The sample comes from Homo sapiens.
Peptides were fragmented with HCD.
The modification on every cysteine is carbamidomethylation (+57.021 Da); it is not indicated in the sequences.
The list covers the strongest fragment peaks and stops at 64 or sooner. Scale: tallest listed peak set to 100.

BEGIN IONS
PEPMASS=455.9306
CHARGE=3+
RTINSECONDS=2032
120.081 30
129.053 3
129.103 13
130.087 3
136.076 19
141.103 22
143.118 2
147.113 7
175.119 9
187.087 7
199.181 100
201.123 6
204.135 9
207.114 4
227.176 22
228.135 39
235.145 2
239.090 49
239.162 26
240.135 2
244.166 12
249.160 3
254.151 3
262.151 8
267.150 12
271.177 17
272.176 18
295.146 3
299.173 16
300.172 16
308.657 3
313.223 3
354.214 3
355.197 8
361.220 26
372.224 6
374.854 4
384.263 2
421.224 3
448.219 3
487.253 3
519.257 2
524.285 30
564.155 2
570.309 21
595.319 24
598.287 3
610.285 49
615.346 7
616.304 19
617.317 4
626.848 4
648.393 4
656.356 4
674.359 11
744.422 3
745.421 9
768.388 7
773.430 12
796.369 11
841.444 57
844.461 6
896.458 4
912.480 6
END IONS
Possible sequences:
1. ILGGLAPEKDQPK - 99%
Modifications: none | Calculated monoisotopic mass: 1364.7664 Da | Precursor error: +2.6 ppm | Explained intensity: 39% | Source protein: CCR4-NOT transcription complex subunit 1 (CNOT1, A5YKK6) | Residues: 627-639 | Species: Homo sapiens | Precursor neutral mass: 1364.770 Da
Fragment assignments:
y1	147.113
y2	244.166
y3	372.224
y4	487.253
y5	615.346
y7	841.444
y7++	421.224
y8	912.480
y11++	570.309
y12++	626.848
b2	227.176
y1-H2O	129.103
y1-NH3	130.087
y3-H2O	354.214
y3-NH3	355.197
y5-H2O++	299.173
a2	199.181
int. LGG	228.135
int. PEKDQ	598.287